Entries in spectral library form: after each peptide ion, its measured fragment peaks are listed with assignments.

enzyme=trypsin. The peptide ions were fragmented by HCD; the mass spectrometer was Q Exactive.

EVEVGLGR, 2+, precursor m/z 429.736
70.039 = 2 / 70.066 = 2 / 72.081 = 58 <immonium V> / 72.085 = 1 / 74.060 = 2
84.045 = 11 <immonium E-H2O> / 84.081 = 7 / 86.097 = 50 <immonium L/I> / 96.775 = 10 / 101.071 = 4
102.055 = 35 <a1> / 110.071 = 2 / 112.087 = 2 <immonium R-NH3> / 115.086 = 6 / 120.080 = 4
129.102 = 8 / 130.049 = 1 / 130.086 = 1 / 136.075 = 2 / 143.081 = 1
143.117 = 2 <internal GL-CO> / 147.112 = 5 / 158.092 = 2 <y1-NH3> / 159.076 = 6 / 159.112 = 1
171.112 = 2 <internal GL> / 175.118 = 12 <y1> / 183.112 = 63 / 185.164 = 6 / 187.070 = 11
187.107 = 2 / 199.143 = 1 / 201.122 = 70 <a2> / 201.141 = 2 / 207.112 = 2
211.107 = 35 <b2-H2O> / 213.158 = 2 / 215.113 = 5 <y2-NH3> / 226.154 = 1 / 229.117 = 21 <b2>
232.139 = 27 <y2> / 246.155 = 6 / 254.148 = 3 / 286.138 = 4 <internal EVG> / 312.154 = 7
340.149 = 21 <b3-H2O> / 345.224 = 8 <y3> / 353.218 = 2 / 358.158 = 4 <b3> / 385.212 = 2
402.244 = 100 <y4> / 411.220 = 2 / 439.217 = 3 <b4-H2O> / 474.264 = 5 / 496.237 = 1 <b5-H2O>
499.319 = 1 / 501.312 = 50 <y5> / 573.331 = 10 / 612.342 = 12 <y6-H2O> / 616.355 = 2
630.354 = 52 <y6> / 645.390 = 6 / 729.414 = 2 / 792.999 = 1
Confidence in the match: 0.99

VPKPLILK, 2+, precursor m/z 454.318
70.066 = 27 <immonium P> / 72.081 = 48 <immonium V> / 74.061 = 14 / 84.045 = 9 / 84.081 = 11 <immonium K-NH3>
86.097 = 100 <immonium L/I> / 87.056 = 5 / 101.071 = 6 / 102.055 = 9 / 107.049 = 4
110.071 = 12 / 112.087 = 4 / 115.086 = 3 / 116.070 = 3 / 120.081 = 41
129.102 = 26 <y1-H2O> / 130.086 = 6 <y1-NH3> / 136.075 = 27 / 143.081 = 3 / 143.117 = 11
147.112 = 12 <y1> / 157.133 = 4 / 158.092 = 3 / 161.091 = 10 / 169.133 = 6 <a2>
171.112 = 3 / 173.128 = 7 / 175.118 = 32 / 183.112 = 3 / 189.086 = 9
193.097 = 4 / 197.128 = 6 <b2> / 199.180 = 6 / 200.139 = 4 / 201.122 = 8
215.138 = 6 / 226.154 = 10 / 227.175 = 7 / 228.133 = 4 / 233.164 = 19
240.133 = 9 / 244.165 = 3 / 246.155 = 8 / 248.159 = 4 / 258.144 = 5
267.148 = 6 / 269.160 = 9 / 341.217 = 10 / 343.236 = 4 / 360.198 = 3
378.171 = 5 / 383.136 = 4 / 402.203 = 5 / 404.784 = 26 <y7++> / 444.740 = 7
478.261 = 3 / 531.288 = 4 / 537.312 = 19 / 583.414 = 14 <y5> / 604.364 = 3
605.372 = 7 / 646.312 = 16 / 718.451 = 6 / 808.559 = 4 <y7>
Confidence in the match: 0.85

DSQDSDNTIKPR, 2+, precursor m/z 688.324
101.071 = 36 <immonium Q> / 112.087 = 4 <immonium R-NH3> / 129.102 = 4 / 175.071 = 12 <a2> / 175.118 = 19 <y1>
185.055 = 7 <b2-H2O> / 202.081 = 7 / 203.065 = 11 <b2> / 216.097 = 6 <internal SQ> / 244.092 = 11 <internal QD>
255.143 = 4 <y2-NH3> / 272.138 = 4 / 272.170 = 100 <y2> / 313.113 = 16 <b3-H2O> / 331.123 = 12 <b3>
364.723 = 4 <y6++> / 385.217 = 19 / 400.265 = 53 <y3> / 411.113 = 3 / 428.138 = 7 <b4-H2O>
446.149 = 13 <b4> / 456.255 = 4 / 459.265 = 32 / 465.752 = 19 <y8++> / 513.349 = 12 <y4>
515.173 = 5 <b5-H2O> / 523.264 = 10 <y9++> / 533.180 = 6 <b5> / 555.323 = 10 / 569.779 = 7
570.273 = 5 / 573.335 = 7 / 578.288 = 19 <y10-H2O++> / 578.781 = 30 <y10-NH3++> / 587.294 = 23 <y10++>
604.789 = 4 / 614.396 = 11 <y5> / 621.808 = 6 <y11-H2O++> / 622.302 = 5 <y11-NH3++> / 630.810 = 38 <y11++>
635.803 = 4 / 648.203 = 4 <b6> / 653.329 = 8 / 670.349 = 82 / 670.806 = 7
679.320 = 26 <p-H2O++> / 679.812 = 32 <p-NH3++> / 711.417 = 3 <y6-NH3> / 728.436 = 27 <y6> / 828.263 = 3
843.464 = 20 <y7> / 845.286 = 8 <b8-H2O> / 846.277 = 5 <b8-NH3> / 863.291 = 8 <b8> / 913.470 = 4 <y8-NH3>
926.385 = 4 / 930.497 = 38 <y8> / 941.344 = 3 / 958.374 = 7 <b9-H2O> / 959.359 = 5 <b9-NH3>
1027.507 = 3 <y9-H2O> / 1028.498 = 8 <y9-NH3> / 1045.521 = 56 <y9> / 1173.564 = 4
Confidence in the match: 0.99

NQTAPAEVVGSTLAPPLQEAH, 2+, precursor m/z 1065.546
156.076 = 2 <y1> / 175.119 = 3 / 226.081 = 4 <b2-NH3> / 242.149 = 4 <internal LQ> / 243.108 = 16 <b2>
244.164 = 4 / 298.139 = 3 <internal PAE> / 311.133 = 2 / 326.144 = 13 <b3-H2O> / 344.155 = 4 <b3>
355.232 = 2 / 380.152 = 2 / 397.176 = 17 <b4-H2O> / 415.191 = 4 <b4> / 459.252 = 2
496.275 = 4 <internal PAEVV> / 565.296 = 3 <internal PPLQE> / 636.333 = 6 <internal PPLQEA> / 654.345 = 2 / 673.320 = 2
675.335 = 3 / 694.343 = 4 <y6> / 707.372 = 2 / 712.315 = 2 <b7> / 742.434 = 3
748.914 = 2 / 757.422 = 3 / 791.401 = 100 <y7> / 793.390 = 4 / 794.379 = 4
811.389 = 4 <b8> / 813.474 = 2 / 858.455 = 4 <y17++> / 862.437 = 17 <y8> / 884.508 = 4
890.424 = 3 / 892.442 = 2 <b9-H2O> / 893.437 = 3 <b9-NH3> / 907.483 = 2 / 910.457 = 4 <b9>
925.492 = 5 / 975.521 = 4 <y9> / 1003.511 = 2 / 1056.551 = 2 / 1057.026 = 3 <p-NH3++>
1076.568 = 6 <y10> / 1155.561 = 2 <b12> / 1163.596 = 5 <y11> / 1220.623 = 19 <y12> / 1244.663 = 4
1250.633 = 2 <b13-H2O> / 1315.684 = 3 / 1316.670 = 3 / 1319.691 = 12 <y13> / 1321.671 = 5 <b14-H2O>
1339.673 = 6 <b14> / 1386.717 = 3 / 1418.755 = 5 <y14> / 1447.735 = 4 / 1457.764 = 4
1715.891 = 27 <y17> / 1717.867 = 3 / 1786.927 = 2 <y18> / 1887.975 = 2 <y19>
Confidence in the match: 0.99

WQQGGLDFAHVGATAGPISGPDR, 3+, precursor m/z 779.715
170.059 = 57 / 175.118 = 24 <y1> / 187.086 = 10 / 199.180 = 24 / 204.112 = 31
227.174 = 21 / 287.149 = 9 <a2> / 298.117 = 56 <b2-NH3> / 315.143 = 54 <b2> / 359.201 = 17
371.197 = 7 <y7++> / 390.237 = 8 / 430.136 = 7 / 443.201 = 10 <b3> / 444.216 = 10 <y4>
506.238 = 6 / 531.249 = 13 <y5> / 553.736 = 11 / 562.248 = 8 <b10-NH3++> / 666.305 = 7
667.842 = 16 <y14++> / 675.340 = 11 / 698.322 = 7 / 699.354 = 12 / 711.686 = 9
741.385 = 19 <y7> / 762.358 = 7 / 768.365 = 27 / 770.363 = 21 <b15++> / 774.040 = 12 <p-NH3+++>
776.894 = 13 <y16++> / 797.392 = 9 / 798.405 = 40 <y8> / 809.355 = 7 / 826.383 = 8
834.408 = 12 <y17++> / 838.428 = 6 / 845.444 = 16 / 869.443 = 22 <y9> / 908.424 = 7
919.458 = 16 <y19++> / 925.449 = 13 / 947.970 = 62 <y20++> / 953.450 = 6 / 970.493 = 20 <y10>
994.485 = 6 / 1002.997 = 29 <y21-H2O++> / 1003.489 = 100 <y21-NH3++> / 1012.000 = 50 <y21++> / 1033.506 = 7
1036.481 = 8 / 1040.559 = 8 / 1041.559 = 28 / 1067.516 = 50 <y22-NH3++> / 1096.509 = 12
1097.510 = 24 / 1098.546 = 90 <y12> / 1128.610 = 9 / 1160.584 = 10 / 1168.542 = 16
1197.615 = 29 <y13> / 1267.604 = 7 / 1331.605 = 19 / 1334.677 = 15 <y14>
Confidence in the match: 0.99

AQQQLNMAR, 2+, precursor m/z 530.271
74.061 = 2 / 84.045 = 12 <immonium Q-NH3> / 86.097 = 3 <immonium L/I> / 89.066 = 1 / 89.071 = 50
95.599 = 2 / 95.604 = 3 / 96.773 = 12 / 101.071 = 26 <immonium Q> / 129.066 = 3
129.102 = 2 / 139.264 = 1 / 144.538 = 1 / 146.092 = 2 / 155.081 = 3
166.049 = 8 / 172.107 = 9 <a2> / 175.118 = 16 <y1> / 183.061 = 3 / 183.076 = 40 <b2-NH3>
200.102 = 59 <b2> / 212.102 = 3 / 217.128 = 1 / 220.442 = 1 / 229.129 = 2 <y2-NH3>
239.112 = 3 / 240.097 = 15 / 246.154 = 14 <y2> / 257.123 = 12 <internal QQ> / 310.144 = 1
311.132 = 3 <b3-NH3> / 328.160 = 13 <b3> / 345.188 = 2 / 353.180 = 7 / 368.154 = 3
377.194 = 16 <y3> / 383.192 = 2 / 407.936 = 1 / 421.717 = 31 / 456.217 = 6 <b4>
474.214 = 5 <y4-NH3> / 477.233 = 3 / 485.745 = 14 / 491.237 = 36 <y4> / 504.237 = 2
504.731 = 2 / 512.751 = 11 / 537.298 = 2 / 604.321 = 42 <y5> / 678.775 = 2
715.360 = 2 / 732.378 = 47 <y6> / 734.371 = 2 / 842.424 = 2 / 843.413 = 18 <y7-NH3>
860.437 = 100 <y7> / 954.440 = 5 / 971.453 = 7
Confidence in the match: 0.99